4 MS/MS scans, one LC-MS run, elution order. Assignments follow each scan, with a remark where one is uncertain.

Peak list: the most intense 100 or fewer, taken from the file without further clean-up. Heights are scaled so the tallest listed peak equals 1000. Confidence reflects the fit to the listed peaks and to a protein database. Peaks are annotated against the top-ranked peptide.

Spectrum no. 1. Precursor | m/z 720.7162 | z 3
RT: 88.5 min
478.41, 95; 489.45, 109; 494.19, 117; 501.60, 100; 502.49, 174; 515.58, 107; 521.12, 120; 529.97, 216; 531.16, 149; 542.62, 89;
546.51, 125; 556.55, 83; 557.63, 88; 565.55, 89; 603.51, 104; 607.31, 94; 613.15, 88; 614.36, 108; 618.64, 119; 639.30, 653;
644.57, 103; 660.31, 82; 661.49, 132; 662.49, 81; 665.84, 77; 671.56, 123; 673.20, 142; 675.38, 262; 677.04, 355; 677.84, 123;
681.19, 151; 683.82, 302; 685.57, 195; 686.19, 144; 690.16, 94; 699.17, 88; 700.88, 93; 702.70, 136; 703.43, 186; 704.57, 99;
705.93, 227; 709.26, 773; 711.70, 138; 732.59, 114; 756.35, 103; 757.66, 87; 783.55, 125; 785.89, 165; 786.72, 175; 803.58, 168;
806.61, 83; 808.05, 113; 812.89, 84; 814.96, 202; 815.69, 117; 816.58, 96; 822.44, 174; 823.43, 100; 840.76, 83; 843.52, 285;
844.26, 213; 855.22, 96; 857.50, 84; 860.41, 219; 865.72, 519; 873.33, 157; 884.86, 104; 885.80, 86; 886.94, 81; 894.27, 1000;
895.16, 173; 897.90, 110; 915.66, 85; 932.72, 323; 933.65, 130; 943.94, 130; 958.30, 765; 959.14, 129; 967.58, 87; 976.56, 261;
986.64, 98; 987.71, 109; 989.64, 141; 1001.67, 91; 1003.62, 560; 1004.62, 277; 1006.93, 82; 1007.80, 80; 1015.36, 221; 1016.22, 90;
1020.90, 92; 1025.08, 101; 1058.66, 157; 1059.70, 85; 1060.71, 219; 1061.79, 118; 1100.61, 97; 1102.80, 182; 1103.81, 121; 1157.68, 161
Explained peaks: none made
Peptide: not identified
Precursor neutral mass: 2159.127 Da

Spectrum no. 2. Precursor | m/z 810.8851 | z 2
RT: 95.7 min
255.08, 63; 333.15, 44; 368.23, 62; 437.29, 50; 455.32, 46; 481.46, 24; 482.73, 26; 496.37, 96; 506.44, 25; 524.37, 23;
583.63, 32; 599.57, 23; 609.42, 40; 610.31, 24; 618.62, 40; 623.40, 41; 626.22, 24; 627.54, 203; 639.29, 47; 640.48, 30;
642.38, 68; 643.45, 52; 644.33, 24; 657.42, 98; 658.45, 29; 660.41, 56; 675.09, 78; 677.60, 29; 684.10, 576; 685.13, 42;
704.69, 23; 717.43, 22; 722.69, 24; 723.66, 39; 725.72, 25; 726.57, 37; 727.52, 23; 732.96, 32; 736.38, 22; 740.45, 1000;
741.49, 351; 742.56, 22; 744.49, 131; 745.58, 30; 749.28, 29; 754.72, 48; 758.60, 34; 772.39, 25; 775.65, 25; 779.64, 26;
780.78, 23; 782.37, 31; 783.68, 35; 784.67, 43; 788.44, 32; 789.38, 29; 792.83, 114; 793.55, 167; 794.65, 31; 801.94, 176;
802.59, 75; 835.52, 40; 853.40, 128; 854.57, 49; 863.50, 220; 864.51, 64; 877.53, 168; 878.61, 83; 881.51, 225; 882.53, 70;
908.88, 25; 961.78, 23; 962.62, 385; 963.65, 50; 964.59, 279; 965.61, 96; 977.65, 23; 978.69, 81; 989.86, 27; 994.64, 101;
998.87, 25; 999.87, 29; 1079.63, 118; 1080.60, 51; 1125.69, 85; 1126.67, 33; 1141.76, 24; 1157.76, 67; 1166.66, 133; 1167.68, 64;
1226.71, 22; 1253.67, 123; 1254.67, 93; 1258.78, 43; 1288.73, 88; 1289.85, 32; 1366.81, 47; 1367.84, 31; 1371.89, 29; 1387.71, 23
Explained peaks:
496.37,y4
643.45,y5 +F
740.45,y6 +P
877.53,y7 +H
964.59,y8 +S
1079.63,y9 +D
1166.66,y10 +S
1253.67,y11 +S
627.54,y11²⁺
1366.81,y12 +I
684.10,y12²⁺
368.23,b3 +[Delta:H(2)C(2)]-LDI
455.32,b4 +S
657.42,b6 +SD
744.49,b7 +S
881.51,b8 +H
978.69,b9 +P
1125.69,b10 +F
1288.73,b11 +Y
437.29,b4-H2O
524.37,b5-H2O
863.50,b8-H2O
801.94,precursor-H2O²⁺
644.33,y5 isotope
658.45,b6 isotope
741.49,y6 isotope
745.58,b7 isotope
864.51,b8-H2O isotope
878.61,y7 isotope
882.53,b8 isotope
965.61,y8 isotope
1080.60,y9 isotope
1126.67,b10 isotope
1167.68,y10 isotope
1254.67,y11 isotope
1289.85,b11 isotope
1367.84,y12 isotope
Peptide: [Delta:H(2)C(2)]-LDISSDSHPFYTGR
Confidence in the match: fairly high
Modifications: an acetaldehyde adduct on the N-terminus
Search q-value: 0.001
Precursor neutral mass: 1619.756 Da
Stretches of unproven order: L1-D2, T12-R14

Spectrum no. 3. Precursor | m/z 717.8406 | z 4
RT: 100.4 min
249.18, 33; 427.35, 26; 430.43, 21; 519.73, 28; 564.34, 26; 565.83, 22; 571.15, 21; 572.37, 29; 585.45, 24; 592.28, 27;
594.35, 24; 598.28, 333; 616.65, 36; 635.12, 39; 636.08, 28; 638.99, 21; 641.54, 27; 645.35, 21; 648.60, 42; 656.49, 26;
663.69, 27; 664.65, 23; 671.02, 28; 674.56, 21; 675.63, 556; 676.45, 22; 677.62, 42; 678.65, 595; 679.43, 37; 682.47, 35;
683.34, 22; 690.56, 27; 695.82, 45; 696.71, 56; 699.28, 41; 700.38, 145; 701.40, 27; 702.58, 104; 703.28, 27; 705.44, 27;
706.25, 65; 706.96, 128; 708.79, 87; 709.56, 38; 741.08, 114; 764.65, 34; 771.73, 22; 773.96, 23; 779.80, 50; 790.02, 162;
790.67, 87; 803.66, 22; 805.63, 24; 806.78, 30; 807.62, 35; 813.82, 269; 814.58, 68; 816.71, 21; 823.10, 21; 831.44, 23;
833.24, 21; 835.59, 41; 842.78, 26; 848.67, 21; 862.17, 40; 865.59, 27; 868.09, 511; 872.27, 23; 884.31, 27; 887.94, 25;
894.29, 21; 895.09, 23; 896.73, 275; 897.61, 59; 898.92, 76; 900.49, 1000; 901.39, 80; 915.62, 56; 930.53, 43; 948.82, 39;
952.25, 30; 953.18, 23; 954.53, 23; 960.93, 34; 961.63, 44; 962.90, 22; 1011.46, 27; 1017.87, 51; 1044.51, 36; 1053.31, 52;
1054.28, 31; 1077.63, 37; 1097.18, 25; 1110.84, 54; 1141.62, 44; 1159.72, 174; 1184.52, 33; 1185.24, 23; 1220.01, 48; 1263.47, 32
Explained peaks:
427.35,y3 +HDR
564.34,y4 +H
896.73,y14²⁺
598.28,y14³⁺
678.65,y16³⁺ +LE
702.58,y17³⁺ +A
741.08,y18³⁺ +D
790.02,y19³⁺ +F
813.82,y20³⁺ +A
868.09,y21³⁺ +Y
900.49,y22³⁺ +P
1077.63,b9
Peptide: [Carbamidomethyl]-LPYAFDALEPHFDKETMEIHHDR
Confidence in the match: medium
Not ruled out: LPYAFD[Carbamidomethyl]ALEPHFDKETMEIHHDR, very low
Precursor neutral mass: 2867.333 Da

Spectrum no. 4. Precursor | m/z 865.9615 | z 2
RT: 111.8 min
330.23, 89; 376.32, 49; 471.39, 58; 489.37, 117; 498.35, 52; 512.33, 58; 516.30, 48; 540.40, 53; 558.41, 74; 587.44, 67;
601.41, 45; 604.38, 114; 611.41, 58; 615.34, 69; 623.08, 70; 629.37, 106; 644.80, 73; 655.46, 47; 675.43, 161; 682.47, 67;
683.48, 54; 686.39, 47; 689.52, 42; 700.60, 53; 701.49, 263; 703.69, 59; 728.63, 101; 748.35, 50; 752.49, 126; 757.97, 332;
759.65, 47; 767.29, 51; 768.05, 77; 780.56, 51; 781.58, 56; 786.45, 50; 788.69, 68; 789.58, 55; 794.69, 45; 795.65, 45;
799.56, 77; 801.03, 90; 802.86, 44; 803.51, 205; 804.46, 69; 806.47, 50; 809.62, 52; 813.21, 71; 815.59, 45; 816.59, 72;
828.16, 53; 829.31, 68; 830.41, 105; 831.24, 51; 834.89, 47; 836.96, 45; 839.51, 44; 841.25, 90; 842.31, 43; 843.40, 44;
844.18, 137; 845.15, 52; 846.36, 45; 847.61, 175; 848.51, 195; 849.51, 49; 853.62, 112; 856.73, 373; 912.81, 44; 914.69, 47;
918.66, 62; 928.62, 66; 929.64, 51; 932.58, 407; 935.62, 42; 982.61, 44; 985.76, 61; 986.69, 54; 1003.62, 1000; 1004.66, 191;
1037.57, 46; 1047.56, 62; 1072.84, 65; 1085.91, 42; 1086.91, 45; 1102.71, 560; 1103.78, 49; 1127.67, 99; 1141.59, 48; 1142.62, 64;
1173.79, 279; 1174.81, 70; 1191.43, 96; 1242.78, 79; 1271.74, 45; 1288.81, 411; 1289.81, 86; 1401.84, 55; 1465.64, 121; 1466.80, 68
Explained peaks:
376.32,y3 +TKK
489.37,y4 +L
604.38,y5 +D
675.43,y6 +A
803.51,y7 +Q
932.58,y8 +E
1003.62,y9 +A
1102.71,y10 +V
1173.79,y11 +A
1288.81,y12 +N[Deamidated]
1401.84,y13 +I
701.49,y13²⁺
757.97,y14²⁺ +L
330.23,b3 +TDL
558.41,b5 +IN[Deamidated]
629.37,b6 +A
728.63,b7 +V
799.56,b8 +A
928.62,b9 +E
1127.67,b11 +QA
1242.78,b12 +D
471.39,y4-H2O
1271.74,y12-NH3
540.40,b5-H2O
611.41,b6-H2O
601.41,a6
856.73,precursor-H2O²⁺
804.46,y7 isotope
1004.66,y9 isotope
1103.78,y10 isotope
1174.81,y11 isotope
1289.81,y12 isotope
Peptide: TDLIN[Deamidated]AVAEQADLTKK
Confidence in the match: high
Modifications: deamidation on N5
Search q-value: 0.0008
Precursor neutral mass: 1729.908 Da
Stretches of unproven order: T1-D2, T14-K16

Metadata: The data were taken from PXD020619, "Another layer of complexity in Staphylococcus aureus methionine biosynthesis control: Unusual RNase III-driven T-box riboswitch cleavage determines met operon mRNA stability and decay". The sample was obtained from Staphylococcus aureus subsp. aureus str. Newman. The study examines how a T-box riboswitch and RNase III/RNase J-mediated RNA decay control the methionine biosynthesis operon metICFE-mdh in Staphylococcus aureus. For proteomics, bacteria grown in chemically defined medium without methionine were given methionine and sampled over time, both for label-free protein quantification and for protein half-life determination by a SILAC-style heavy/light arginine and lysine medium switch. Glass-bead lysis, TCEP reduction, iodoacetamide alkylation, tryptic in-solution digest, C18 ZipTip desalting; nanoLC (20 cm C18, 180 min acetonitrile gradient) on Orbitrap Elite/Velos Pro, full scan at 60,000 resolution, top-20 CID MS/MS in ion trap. Digestion: trypsin. Frag. method: CID. Fragment tolerance: 0.5 m/z.